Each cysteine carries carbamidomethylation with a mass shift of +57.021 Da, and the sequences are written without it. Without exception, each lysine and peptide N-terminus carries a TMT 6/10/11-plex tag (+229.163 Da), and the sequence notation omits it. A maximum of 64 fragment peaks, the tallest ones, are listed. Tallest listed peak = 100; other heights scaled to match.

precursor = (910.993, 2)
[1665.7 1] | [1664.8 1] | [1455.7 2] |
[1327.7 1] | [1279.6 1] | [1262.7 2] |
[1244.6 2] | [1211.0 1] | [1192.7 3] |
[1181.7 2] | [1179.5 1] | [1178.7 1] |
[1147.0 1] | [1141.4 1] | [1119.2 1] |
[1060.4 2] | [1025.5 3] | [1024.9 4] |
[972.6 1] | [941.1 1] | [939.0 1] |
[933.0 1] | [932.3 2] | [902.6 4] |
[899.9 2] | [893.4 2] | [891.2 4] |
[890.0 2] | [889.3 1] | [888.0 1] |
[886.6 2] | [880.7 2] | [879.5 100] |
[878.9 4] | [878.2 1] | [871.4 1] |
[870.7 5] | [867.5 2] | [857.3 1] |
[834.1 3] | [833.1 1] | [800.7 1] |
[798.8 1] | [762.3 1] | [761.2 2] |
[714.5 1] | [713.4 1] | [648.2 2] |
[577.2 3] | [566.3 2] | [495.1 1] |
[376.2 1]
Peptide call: HQAFM[+15.9949]AELASNK (90%)
PTMs: oxidation on M5
Molecular formula: C74[13C]8H131N19[15N]2O23S
Explained intensity: 5%
Cleavages seen: 2 of 11
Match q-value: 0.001
From protein: Spectrin beta chain, non-erythrocytic 1 (SPTBN1, Q01082)
Precursor neutral mass: 1819.971 Da
Order taken from the database: H1-E7, L8-A9, S10-K12
Assignments: y3+ at 577.2, y5+ at 761.2, y5+ M+1 at 762.3, b7+ at 1060.4

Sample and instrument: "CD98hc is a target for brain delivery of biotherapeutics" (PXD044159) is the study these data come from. Organism(s): Homo sapiens. enzyme=trypsin. How were the spectra acquired? On Orbitrap Fusion, using CID. Expect fragment mass errors of up to 0.5 m/z.